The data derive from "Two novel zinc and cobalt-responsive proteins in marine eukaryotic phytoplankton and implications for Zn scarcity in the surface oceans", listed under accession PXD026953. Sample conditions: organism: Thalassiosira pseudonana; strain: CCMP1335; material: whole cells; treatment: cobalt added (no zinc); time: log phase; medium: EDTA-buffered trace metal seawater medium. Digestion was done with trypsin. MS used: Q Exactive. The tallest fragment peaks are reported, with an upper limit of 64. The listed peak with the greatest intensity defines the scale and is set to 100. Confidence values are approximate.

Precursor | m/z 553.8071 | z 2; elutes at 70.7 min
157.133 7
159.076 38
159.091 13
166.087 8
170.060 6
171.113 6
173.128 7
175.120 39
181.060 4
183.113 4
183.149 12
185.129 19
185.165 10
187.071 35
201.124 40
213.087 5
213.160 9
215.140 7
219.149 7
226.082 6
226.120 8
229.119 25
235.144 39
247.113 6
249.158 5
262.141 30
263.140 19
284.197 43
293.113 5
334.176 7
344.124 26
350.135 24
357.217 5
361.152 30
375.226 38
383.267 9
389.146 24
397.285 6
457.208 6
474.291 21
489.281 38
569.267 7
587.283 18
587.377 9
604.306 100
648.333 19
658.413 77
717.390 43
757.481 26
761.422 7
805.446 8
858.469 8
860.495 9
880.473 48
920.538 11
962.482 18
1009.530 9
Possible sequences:
1. GEYVAIVIDK [firm, 99%]
PTMs: none
Monoisotopic mass: 1105.6019 Da
Precursor error: -2.1 ppm
Order not fixed by the main ion series: G1-E2, D9-K10
Ion assignments: 159.076 (a2), 187.071 (b2), 262.141 (y2), 284.197 (int VAI), 334.176 (int YVA), 350.135 (b3), 357.217 (y3-H2O), 375.226 (y3), 383.267 (int VAIV), 474.291 (y4), 587.377 (y5), 658.413 (y6), 757.481 (y7), 920.538 (y8)